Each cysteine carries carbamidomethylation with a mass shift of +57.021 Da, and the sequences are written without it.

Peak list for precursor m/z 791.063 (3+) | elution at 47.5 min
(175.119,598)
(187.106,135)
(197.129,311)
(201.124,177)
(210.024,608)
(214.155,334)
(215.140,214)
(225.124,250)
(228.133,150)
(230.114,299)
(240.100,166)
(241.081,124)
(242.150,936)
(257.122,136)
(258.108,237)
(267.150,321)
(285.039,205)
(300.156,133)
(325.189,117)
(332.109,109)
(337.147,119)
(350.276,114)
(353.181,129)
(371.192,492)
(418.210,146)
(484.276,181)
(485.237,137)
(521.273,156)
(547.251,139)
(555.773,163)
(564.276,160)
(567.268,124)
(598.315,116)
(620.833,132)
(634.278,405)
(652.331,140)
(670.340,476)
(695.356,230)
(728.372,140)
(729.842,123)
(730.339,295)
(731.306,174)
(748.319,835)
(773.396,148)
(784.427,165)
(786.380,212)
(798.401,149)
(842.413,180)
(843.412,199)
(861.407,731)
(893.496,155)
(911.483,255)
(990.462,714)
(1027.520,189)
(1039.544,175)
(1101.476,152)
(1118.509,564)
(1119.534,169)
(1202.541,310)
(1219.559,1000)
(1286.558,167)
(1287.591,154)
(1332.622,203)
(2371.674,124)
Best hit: LQELADLQQITQELNSENER
Confidence: near certain
PTMs: none
Chemical formula: C98H163N29O39
Matched intensity: 62%
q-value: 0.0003
From protein: Cytospin-A (SPECC1L, Q69YQ0)
Protein positions: 418-437
Organism: Homo sapiens
Precursor neutral mass: 2370.167 Da
Peptide ends: one end was not made by the enzyme
Order taken from the database: L1-Q2, A5-D6, L7-Q8, Q12-E13, N18-E19
Labelled peaks:
m/z 1219.559: y10
m/z 242.150: b2
m/z 748.319: y6
m/z 861.407: y7
m/z 175.119: y1
m/z 1118.509: y9
m/z 371.192: b3
m/z 670.340: b6
m/z 634.278: y5
m/z 214.155: a2
m/z 197.129: internal IT-18
m/z 1202.541: y10-17
m/z 230.114: internal TQ
m/z 911.483: b8
m/z 225.124: b2-17
m/z 258.108: internal QE
m/z 215.140: internal IT
m/z 1332.622: y11
m/z 484.276: b4
m/z 842.413: y14-18^2
m/z 1039.544: b9
m/z 240.100: internal QE-18
m/z 1101.476: y9-17
m/z 228.133: internal LN
m/z 418.210: y3
m/z 652.331: b6-18
m/z 547.251: y4
m/z 485.237: internal DLQQ
m/z 257.122: internal QQ
m/z 300.156: internal LAD
m/z 353.181: b3-18

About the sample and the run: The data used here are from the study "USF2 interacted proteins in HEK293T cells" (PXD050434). Source species: Homo sapiens. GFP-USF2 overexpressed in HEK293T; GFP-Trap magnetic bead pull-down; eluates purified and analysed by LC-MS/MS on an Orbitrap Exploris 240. Conditions of this sample: strain: HEK293T; material: cells; genotype: overexpression of GFP-USF2; treatment: GFP-Trap pull-down (bait GFP-USF2); extract: GFP-Trap eluate. Cleavage enzyme: trypsin. Which instrument and fragmentation? Orbitrap Exploris 240 and HCD.